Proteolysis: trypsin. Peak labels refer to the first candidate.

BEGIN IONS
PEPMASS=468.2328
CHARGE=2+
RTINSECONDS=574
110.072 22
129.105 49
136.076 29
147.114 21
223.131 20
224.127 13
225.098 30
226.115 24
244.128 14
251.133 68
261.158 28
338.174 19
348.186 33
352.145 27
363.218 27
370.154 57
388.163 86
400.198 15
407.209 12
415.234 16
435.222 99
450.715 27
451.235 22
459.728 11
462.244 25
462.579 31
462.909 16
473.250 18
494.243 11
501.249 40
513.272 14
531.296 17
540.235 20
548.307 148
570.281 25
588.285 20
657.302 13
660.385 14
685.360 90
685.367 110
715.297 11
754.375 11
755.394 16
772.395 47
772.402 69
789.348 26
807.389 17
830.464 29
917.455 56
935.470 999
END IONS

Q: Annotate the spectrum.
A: 935.470 (parent); 548.307 (y5); 435.222 (y4); 685.360 (y6); 388.163 (b3); 251.133 (b4(2+)); 370.154 (b3-H2O); 129.105 (y1-H2O); 772.395 (y7); 501.249 (b4); 348.186 (y3); 136.076 (imm(Y)); 261.158 (y2); 789.348 (b7); 570.281 (b5-H2O); 110.072 (imm(H)); 147.114 (y1); 588.285 (b5); 473.250 (a4); 531.296 (y5-NH3); 755.394 (y7-NH3); 244.128 (y2-NH3); 657.302 (b6-H2O); 459.728 (parent-NH3(2+)); 754.375 (y7-H2O)

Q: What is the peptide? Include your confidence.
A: YSHLSSNK, 99%